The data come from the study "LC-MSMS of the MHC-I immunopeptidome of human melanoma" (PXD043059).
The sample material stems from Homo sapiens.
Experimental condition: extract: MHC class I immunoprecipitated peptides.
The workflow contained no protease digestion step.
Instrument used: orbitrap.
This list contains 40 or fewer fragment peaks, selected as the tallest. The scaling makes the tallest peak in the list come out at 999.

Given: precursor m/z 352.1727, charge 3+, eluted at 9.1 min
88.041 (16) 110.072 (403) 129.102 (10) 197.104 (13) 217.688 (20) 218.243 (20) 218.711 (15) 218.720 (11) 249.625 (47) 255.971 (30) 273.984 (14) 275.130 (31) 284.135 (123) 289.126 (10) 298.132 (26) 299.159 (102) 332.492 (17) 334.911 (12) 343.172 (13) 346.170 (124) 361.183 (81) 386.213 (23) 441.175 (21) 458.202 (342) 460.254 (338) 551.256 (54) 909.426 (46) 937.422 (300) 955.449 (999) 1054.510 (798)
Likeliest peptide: REGDHGREV [99%]
PTMs: none | Molecular formula: C41H67N17O16 | Mass error: +1.0 ppm | Share of listed intensity explained: 63% | Bond coverage: 4 of 8 | Organism: Homo sapiens
Assignments:
* 1054.510 = precursor
* 110.072 = immonium H
* 458.202 = b4
* 460.254 = y4
* 937.422 = b8
* 346.170 = precursor-18(3+)
* 299.159 = y5(2+)
* 909.426 = a8
* 298.132 = b5(2+)
* 441.175 = b4-17
* 88.041 = immonium D
* 343.172 = b3
* 289.126 = b5-18(2+)